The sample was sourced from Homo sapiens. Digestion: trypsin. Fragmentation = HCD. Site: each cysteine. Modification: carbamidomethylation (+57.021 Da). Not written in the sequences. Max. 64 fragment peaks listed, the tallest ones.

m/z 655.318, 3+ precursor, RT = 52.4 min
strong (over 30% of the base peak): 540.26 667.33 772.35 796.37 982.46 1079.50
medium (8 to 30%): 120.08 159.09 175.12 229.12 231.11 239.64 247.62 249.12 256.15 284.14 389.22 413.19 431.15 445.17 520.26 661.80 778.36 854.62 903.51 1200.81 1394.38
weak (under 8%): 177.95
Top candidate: IDVSQNDLPWEFMVDR
Match confidence: high, 99%
Close rivals: none
Modifications: none; Formula: C87H130N22O28S; Monoisotopic mass: 1962.9146 Da; Explained intensity: 81%; From protein: Thioredoxin domain-containing protein 11 (TXNDC11, Q6PKC3); Taxon: Homo sapiens; Order taken from the database: I1-D2, V3-D7, V14-D15
Ion assignments: y1 = 175.12, y3 = 389.22, y4 = 520.26, y5 = 667.33, y6 = 796.37, y7 = 982.46, y8 = 1079.50, y8^2 = 540.26, b2 = 229.12, b7 = 772.35, y6-18 = 778.36, int PW-28 = 256.15, int PW = 284.14, int PWE = 413.19, int SQND = 445.17, Imm-F = 120.08, Imm-W = 159.09